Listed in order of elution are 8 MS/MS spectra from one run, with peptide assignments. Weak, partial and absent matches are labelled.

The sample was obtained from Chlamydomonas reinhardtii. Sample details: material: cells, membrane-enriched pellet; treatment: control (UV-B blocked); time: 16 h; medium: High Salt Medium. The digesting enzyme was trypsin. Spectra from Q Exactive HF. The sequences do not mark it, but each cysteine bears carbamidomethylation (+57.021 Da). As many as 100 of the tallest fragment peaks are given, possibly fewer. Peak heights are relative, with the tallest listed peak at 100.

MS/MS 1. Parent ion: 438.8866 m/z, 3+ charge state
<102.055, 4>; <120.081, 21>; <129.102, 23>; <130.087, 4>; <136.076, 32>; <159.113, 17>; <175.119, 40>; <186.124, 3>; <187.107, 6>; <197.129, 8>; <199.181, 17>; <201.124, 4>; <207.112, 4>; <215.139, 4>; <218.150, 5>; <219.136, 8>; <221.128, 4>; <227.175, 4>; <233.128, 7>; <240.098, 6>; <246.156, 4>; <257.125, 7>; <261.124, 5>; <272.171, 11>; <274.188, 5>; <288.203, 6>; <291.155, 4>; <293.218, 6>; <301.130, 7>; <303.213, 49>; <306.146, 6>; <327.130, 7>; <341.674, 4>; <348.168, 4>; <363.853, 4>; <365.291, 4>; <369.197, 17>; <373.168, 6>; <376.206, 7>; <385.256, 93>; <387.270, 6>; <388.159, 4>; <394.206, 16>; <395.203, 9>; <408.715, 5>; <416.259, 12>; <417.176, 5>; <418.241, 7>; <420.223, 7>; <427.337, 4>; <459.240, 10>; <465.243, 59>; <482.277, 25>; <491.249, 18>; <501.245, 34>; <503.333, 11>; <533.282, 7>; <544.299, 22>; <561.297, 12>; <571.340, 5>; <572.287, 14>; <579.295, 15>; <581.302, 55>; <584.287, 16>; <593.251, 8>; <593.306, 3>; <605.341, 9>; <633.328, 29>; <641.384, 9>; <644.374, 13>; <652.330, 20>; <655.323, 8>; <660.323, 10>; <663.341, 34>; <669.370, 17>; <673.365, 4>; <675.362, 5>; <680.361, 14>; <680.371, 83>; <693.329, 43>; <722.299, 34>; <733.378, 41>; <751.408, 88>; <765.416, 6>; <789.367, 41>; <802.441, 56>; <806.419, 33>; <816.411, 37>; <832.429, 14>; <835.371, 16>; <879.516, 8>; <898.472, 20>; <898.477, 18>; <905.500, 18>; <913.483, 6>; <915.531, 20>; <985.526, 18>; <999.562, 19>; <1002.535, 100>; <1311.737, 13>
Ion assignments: 175.119 = y1, 303.213 = y2, 418.241 = y3, 581.302 = y4, 291.155 = y4++, 680.371 = y5, 751.408 = y6, 376.206 = y6++, 898.477 = y7, 663.341 = y5-NH3, 584.287 = y10-NH3++, 240.098 = b2-H2O, 327.130 = b3-H2O, 102.055 = a1, 306.146 = SAF internal, 120.081 = imm. F, 136.076 = imm. Y
Putative peptide: EQSAFAVYDKR with an M+1 precursor, probability 90%
Cleavages seen: 7 of 10

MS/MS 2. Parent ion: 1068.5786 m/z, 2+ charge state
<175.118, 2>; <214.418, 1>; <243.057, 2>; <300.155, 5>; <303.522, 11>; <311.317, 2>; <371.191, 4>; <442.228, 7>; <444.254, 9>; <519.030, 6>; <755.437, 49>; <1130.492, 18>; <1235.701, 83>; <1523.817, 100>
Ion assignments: 175.118 = y1, 444.254 = y4, 755.437 = y7, 1235.701 = y12, 1523.817 = y16, 300.155 = b3, 371.191 = AEVA internal
Putative peptide: VAEVAAAGGSSPLAAQPLTPATR with an M+1 precursor, probability 90%
Cleavages seen: 6 of 22

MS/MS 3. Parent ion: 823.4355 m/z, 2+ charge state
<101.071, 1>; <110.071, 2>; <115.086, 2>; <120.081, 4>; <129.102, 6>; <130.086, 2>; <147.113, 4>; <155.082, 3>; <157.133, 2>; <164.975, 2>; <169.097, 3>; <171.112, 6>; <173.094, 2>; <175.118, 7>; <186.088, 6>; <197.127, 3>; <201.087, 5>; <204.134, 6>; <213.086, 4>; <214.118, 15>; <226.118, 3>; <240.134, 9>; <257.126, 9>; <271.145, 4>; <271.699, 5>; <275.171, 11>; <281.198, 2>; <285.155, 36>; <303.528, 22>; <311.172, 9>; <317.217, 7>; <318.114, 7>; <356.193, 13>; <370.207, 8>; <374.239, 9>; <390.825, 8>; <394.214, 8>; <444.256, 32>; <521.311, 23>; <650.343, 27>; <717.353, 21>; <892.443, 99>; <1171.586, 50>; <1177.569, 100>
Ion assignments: 147.113 = y1, 204.134 = y2, 275.171 = y3, 374.239 = y4, 521.311 = y5, 650.343 = y6, 892.443 = y9, 1177.569 = y12, 214.118 = b2, 285.155 = b3, 356.193 = b4, 129.102 = y1-H2O, 130.086 = y1-NH3, 171.112 = GI internal, 186.088 = NA internal, 201.087 = AE internal, 257.126 = NAA internal, 370.207 = NAAL internal, 120.081 = imm. F
Putative peptide: VNAALN(deam)GIGNAEFVAGK, probability 90%
Cleavages seen: 11 of 16

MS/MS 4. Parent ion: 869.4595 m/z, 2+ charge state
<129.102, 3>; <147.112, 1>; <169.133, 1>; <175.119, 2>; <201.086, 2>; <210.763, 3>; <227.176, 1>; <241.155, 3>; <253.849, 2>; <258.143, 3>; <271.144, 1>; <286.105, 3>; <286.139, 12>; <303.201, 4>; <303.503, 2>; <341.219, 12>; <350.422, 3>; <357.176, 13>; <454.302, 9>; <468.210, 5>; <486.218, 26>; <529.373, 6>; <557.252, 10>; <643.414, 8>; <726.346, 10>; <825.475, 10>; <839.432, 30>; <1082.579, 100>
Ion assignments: 147.112 = y1, 1082.579 = y11, 286.139 = b3, 357.176 = b4, 486.218 = b5, 557.252 = b6, 129.102 = y1-H2O, 468.210 = b5-H2O, 258.143 = a3, 201.086 = AE internal
Putative peptide: (fo)-SGLAEAVPVGGSQAELPK, probability 40%; alternatively something else, probability 60%

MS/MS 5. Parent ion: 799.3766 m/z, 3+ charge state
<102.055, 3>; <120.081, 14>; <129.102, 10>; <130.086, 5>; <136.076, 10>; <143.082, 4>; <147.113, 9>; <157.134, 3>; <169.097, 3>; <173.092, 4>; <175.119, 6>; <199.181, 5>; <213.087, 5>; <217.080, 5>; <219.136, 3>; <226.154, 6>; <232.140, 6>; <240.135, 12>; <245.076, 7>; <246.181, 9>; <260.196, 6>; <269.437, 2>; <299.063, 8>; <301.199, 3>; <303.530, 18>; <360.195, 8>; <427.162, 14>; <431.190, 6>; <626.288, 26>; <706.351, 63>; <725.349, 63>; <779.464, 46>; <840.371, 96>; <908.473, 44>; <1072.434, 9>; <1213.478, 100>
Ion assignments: 147.113 = y1, 246.181 = y2, 779.464 = y6, 725.349 = b7, 840.371 = b8, 1213.478 = b11, 129.102 = y1-H2O, 130.086 = y1-NH3, 217.080 = ED-CO internal, 226.154 = PK internal, 245.076 = ED internal, 102.055 = imm. E, 120.081 = imm. F, 136.076 = imm. Y
Putative peptide: (fo)-AGPKEDVDEEDFQEYLKEVK, probability 35%; alternatively something else, probability 65%

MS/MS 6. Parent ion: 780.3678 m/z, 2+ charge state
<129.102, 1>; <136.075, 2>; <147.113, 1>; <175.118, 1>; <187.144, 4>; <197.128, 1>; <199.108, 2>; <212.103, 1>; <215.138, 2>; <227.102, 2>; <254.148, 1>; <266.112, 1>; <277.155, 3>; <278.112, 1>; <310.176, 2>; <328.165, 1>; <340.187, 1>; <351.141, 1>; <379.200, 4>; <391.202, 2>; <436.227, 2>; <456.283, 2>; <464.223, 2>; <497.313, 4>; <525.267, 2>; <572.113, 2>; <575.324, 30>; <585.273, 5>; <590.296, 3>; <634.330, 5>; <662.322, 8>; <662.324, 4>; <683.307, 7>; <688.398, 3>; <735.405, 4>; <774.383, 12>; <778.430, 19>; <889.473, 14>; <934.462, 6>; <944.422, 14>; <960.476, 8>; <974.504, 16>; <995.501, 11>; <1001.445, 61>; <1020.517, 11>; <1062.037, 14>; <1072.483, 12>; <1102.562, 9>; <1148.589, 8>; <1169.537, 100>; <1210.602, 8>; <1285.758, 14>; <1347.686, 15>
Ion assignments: 175.118 = y1, 683.307 = y5, 944.422 = y8, 1001.445 = y9, 1072.483 = y10, 1169.537 = y11, 585.273 = y11++, 277.155 = b2, 391.202 = b3, 212.103 = NP internal, 278.112 = YN internal, 136.075 = imm. Y
Putative peptide: LYNPAGGGFFTD(-h2o)YR, probability 75%; alternatively LYNPAGGGFFT(-h2o)DYR, probability 15%

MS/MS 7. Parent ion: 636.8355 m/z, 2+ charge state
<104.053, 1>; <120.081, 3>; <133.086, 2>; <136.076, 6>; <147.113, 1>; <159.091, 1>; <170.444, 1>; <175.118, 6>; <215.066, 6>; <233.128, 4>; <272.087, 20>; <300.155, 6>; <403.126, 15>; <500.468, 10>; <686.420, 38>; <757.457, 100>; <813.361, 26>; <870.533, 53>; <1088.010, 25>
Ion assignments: 175.118 = y1, 686.420 = y6, 757.457 = y7, 870.533 = y8, 215.066 = b2, 272.087 = b3, 403.126 = b4, 300.155 = GLE internal, 104.053 = imm. M
Putative peptide: (fo)-DAGMIAGLEVLR, probability 85%; alternatively something else, probability 15%
Cleavages seen: 6 of 11

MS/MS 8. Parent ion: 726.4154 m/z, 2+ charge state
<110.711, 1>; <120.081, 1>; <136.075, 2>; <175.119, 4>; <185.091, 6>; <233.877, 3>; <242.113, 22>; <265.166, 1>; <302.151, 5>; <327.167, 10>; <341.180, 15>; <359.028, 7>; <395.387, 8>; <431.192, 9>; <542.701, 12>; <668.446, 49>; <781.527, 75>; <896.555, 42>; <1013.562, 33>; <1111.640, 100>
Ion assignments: 175.119 = y1, 668.446 = y6, 781.527 = y7, 896.555 = y8, 1111.640 = y10, 185.091 = b2, 242.113 = b3, 341.180 = b4
Putative peptide: (fo)-VGGVSQDLPIGLLR, probability 85%; alternatively something else, probability 15%
Cleavages seen: 7 of 13